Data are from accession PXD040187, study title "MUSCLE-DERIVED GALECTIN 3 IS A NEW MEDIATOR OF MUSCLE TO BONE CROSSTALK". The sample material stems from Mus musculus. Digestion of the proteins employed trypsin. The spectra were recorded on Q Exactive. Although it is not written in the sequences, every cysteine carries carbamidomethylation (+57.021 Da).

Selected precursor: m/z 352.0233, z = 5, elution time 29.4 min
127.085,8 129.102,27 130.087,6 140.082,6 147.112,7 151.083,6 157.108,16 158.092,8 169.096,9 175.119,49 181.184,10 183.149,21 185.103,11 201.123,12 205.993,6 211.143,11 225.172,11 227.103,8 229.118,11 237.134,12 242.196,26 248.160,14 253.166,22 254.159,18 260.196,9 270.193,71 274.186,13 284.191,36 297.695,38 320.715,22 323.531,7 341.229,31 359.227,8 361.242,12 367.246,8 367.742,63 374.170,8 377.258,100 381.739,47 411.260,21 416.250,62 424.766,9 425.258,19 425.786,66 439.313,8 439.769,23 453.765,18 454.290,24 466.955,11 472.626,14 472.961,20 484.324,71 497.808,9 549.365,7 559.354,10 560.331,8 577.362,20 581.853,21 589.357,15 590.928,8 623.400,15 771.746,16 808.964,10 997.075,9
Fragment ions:
- 175.119: y1
- 274.186: y2
- 484.324: y4
- 320.715: y5²⁺
- 377.258: y6²⁺
- 425.786: y7²⁺
- 284.191: y7³⁺
- 454.290: y8²⁺
- 497.808: y9²⁺
- 581.853: y11²⁺
- 472.626: y13³⁺
- 270.193: b2
- 341.229: b3
- 297.695: b5²⁺
- 381.739: b7²⁺
- 425.258: b8²⁺
- 453.765: b9²⁺
- 157.108: y1-H2O
- 158.092: y1-NH3
- 623.400: y5-NH3
- 253.166: b2-NH3
- 127.085: b2-NH3²⁺
- 577.362: b5-NH3
- 416.250: b8-H2O²⁺
- 242.196: a2
- 169.096: internal AP
- 183.149: internal PI-CO
- 211.143: internal PI
- 254.159: internal PR
- 367.246: internal PIR
- 472.961: y13³⁺+i
First choice: RIAPRPASGPIRPIVR
Assignment confidence: almost certain, 99%
Modified residues: none | Calculated mass: 1755.0744 Da | Intensity explained: 69% | Backbone bonds with an ion: 11 of 15 | Observed mass: 1755.080 Da | Order taken from the database: R1-I2, P4-R5, P6-A7, P13-I14